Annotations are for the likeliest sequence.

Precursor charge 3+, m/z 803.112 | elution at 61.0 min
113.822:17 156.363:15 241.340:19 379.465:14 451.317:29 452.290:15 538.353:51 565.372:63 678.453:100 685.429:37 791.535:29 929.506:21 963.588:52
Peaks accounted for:
m/z 451.317: y1+
m/z 538.353: y2+
m/z 685.429: y3+
m/z 929.506: y5+
m/z 452.290: b1+
m/z 565.372: b2+
m/z 678.453: b3+
m/z 791.535: b4+
m/z 963.588: b6+
Candidate sequences:
1. [+304.2071]-FLILGDVDGLMDEFSK[+304.2071] 0.99
Chemical formula: C98[13C]14H177N19[15N]4O32S
Theoretical neutral mass: 2406.3002 Da
Share of listed intensity explained: 86%
Bonds covered: 9 of 15
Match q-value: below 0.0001
Protein match: Nuclear pore complex protein Nup107 (Nup107, Q8BH74)
Residues: 519-534
Order taken from the database: G5-D6, V7-M11, D12-E13

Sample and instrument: Sample from Mus musculus. The sample: material: medial prefrontal cortex. Proteins were subjected to digestion with trypsin. Acquisition was done on Orbitrap Fusion Lumos.